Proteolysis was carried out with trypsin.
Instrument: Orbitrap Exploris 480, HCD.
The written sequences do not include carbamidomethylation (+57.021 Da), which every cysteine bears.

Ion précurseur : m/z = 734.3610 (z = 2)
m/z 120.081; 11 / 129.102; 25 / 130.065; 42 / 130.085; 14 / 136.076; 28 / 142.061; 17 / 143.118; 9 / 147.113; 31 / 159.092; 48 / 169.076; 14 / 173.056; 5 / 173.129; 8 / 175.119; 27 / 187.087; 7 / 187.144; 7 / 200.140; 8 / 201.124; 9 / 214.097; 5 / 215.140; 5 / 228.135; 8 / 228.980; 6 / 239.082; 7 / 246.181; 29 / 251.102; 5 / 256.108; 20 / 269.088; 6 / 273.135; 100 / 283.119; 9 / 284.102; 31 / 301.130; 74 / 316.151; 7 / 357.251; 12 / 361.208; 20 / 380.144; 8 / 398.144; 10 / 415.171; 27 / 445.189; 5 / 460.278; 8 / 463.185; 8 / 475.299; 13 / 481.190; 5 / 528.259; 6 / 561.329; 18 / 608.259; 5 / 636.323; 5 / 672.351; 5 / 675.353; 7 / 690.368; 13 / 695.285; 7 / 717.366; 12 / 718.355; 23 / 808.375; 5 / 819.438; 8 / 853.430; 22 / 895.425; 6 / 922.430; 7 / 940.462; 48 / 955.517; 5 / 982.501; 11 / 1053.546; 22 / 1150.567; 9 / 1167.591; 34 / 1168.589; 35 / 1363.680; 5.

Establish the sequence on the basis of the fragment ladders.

The 2+ precursor ion, m/z 734.3610, has neutral mass 1466.707 Da.

For the y series, read from the C-terminus and start from water plus a proton (19.018):
y1 147.113: +128.095 = K
y2 246.181: +99.068 = V
y3 361.208: +115.027 = D
y4 460.278: +99.070 = V
y5 561.329: +101.051 = T
y6 690.368: +129.039 = E
y7 853.430: +163.062 = Y
y8 940.462: +87.032 = S
y9 1053.546: +113.084 = L/I
y10 1167.591: +114.045 = N
The whole peptide (MH+) lies 300.12 above the last y ion, matching possibly H + Y, or N + W (order not shown)

Reading the b ions from the N-terminus, with a proton (1.007) as the start:
b2 301.130: +300.123 = possibly H + Y, or N + W (order not shown)
b3 415.171: +114.041 = N
b4 528.259: +113.088 = L/I

Combined: (300.123 Da)NLSYETVDVK. These steps give only the mass of each gap. Mass does not tell L from I, so L stands for either.

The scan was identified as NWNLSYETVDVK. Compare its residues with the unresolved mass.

The gap of 300.123 is NW, calculated 300.122.
Its calculated mass is 1466.704 Da, and the precursor gives 1466.707.

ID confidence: 0.99
Interpreted peaks: 129.102 -> y1-H2O, 130.085 -> y1-NH3, 136.076 -> immonium Y, 147.113 -> y1, 159.092 -> immonium W, 173.129 -> int LS-CO, 200.140 -> int NL-CO, 201.124 -> int LS, 228.135 -> int NL, 246.181 -> y2, 251.102 -> int SY, 273.135 -> a2, 283.119 -> b2-H2O, 284.102 -> b2-NH3, 301.130 -> b2, 316.151 -> int TVD, 361.208 -> y3, 380.144 -> int SYE, 398.144 -> b3-NH3, 415.171 -> b3, 460.278 -> y4, 481.190 -> int SYET, 528.259 -> b4, 561.329 -> y5, 672.351 -> y6-H2O, 690.368 -> y6, 853.430 -> y7, 940.462 -> y8, 1053.546 -> y9, 1150.567 -> y10-NH3, 1167.591 -> y10, 1168.589 -> y10 M+1